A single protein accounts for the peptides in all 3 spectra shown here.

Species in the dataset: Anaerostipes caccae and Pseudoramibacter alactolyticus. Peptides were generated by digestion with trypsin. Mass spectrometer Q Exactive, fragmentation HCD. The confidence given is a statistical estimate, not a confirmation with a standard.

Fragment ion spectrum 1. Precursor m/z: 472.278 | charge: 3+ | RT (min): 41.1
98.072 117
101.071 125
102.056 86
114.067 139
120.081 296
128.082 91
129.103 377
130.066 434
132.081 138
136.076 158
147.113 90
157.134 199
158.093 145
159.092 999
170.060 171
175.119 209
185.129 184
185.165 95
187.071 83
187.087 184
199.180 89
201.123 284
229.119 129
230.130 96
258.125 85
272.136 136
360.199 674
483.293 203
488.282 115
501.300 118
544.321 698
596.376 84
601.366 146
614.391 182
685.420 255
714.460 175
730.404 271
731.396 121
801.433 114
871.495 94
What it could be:
1. KGTLTIAWAIANR [high, 99%]
What each peak is:
98.072 117 none
101.071 125 none
102.056 86 none
114.067 139 none
120.081 296 none
128.082 91 none
129.103 377 none
130.066 434 none
132.081 138 none
136.076 158 none
147.113 90 none
157.134 199 IA-CO internal
158.093 145 y1-NH3
159.092 999 imm W
170.060 171 none
175.119 209 y1
185.129 184 IA internal
185.165 95 none
187.071 83 none
187.087 184 none
199.180 89 none
201.123 284 none
229.119 129 none
230.130 96 AW-CO internal
258.125 85 AW internal
272.136 136 y2-NH3
360.199 674 y3
483.293 203 b5-H2O
488.282 115 none
501.300 118 b5
544.321 698 y5
596.376 84 b6-H2O
601.366 146 none
614.391 182 b6
685.420 255 b7
714.460 175 none
730.404 271 y6
731.396 121 none
801.433 114 y7
871.495 94 b8

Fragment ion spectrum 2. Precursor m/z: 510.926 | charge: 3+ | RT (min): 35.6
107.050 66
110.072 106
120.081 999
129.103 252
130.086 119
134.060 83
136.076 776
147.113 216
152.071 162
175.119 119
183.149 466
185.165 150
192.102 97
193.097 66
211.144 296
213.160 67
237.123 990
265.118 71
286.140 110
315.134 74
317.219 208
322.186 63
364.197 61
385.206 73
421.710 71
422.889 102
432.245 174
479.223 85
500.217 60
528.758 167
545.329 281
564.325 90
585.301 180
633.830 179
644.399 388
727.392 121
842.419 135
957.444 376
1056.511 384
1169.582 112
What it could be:
1. TYPLVDDYNKFR [high, 99%]
What each peak is:
107.050 66 none
110.072 106 none
120.081 999 imm F
129.103 252 none
130.086 119 none
134.060 83 none
136.076 776 imm Y
147.113 216 none
152.071 162 none
175.119 119 y1
183.149 466 PL-CO internal
185.165 150 LV-CO internal
192.102 97 none
193.097 66 none
211.144 296 PL internal
213.160 67 LV internal
237.123 990 a2
265.118 71 b2
286.140 110 none
315.134 74 none
317.219 208 none
322.186 63 y2
364.197 61 y5^2
385.206 73 none
421.710 71 y6^2
422.889 102 y10^3
432.245 174 none
479.223 85 y7^2
500.217 60 none
528.758 167 y8^2
545.329 281 none
564.325 90 y4
585.301 180 y9^2
633.830 179 y10^2
644.399 388 none
727.392 121 y5
842.419 135 y6
957.444 376 y7
1056.511 384 y8
1169.582 112 y9

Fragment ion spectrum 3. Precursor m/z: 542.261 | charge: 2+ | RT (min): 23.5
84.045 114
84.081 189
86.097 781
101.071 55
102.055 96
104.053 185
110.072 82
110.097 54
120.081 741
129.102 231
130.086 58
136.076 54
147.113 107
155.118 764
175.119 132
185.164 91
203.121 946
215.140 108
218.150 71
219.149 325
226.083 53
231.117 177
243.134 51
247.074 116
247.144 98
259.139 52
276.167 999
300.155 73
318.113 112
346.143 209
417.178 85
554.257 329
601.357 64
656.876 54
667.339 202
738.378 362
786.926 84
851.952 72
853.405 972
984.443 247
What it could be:
1. VMDAIYDTR [high, 99%]
What each peak is:
84.045 114 none
84.081 189 none
86.097 781 imm L/I
101.071 55 none
102.055 96 none
104.053 185 imm M
110.072 82 none
110.097 54 none
120.081 741 none
129.102 231 none
130.086 58 none
136.076 54 imm Y
147.113 107 none
155.118 764 none
175.119 132 y1
185.164 91 none
203.121 946 a2
215.140 108 none
218.150 71 none
219.149 325 none
226.083 53 none
231.117 177 b2
243.134 51 none
247.074 116 MD internal
247.144 98 none
259.139 52 y2-NH3
276.167 999 y2
300.155 73 DAI internal
318.113 112 MDA internal
346.143 209 b3
417.178 85 b4
554.257 329 y4
601.357 64 none
656.876 54 none
667.339 202 y5
738.378 362 y6
786.926 84 none
851.952 72 none
853.405 972 y7
984.443 247 y8

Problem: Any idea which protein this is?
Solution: phosphoenolpyruvate carboxykinase (ATP) (ANACAC_02536, B0MFK0, Anaerostipes caccae).

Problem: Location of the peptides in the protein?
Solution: VMDAIYDTR (108-116), KGTLTIAWAIANR (219-231), TYPLVDDYNKFR (428-439).

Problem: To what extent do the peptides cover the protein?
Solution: 34 of 555 residues covered (6%).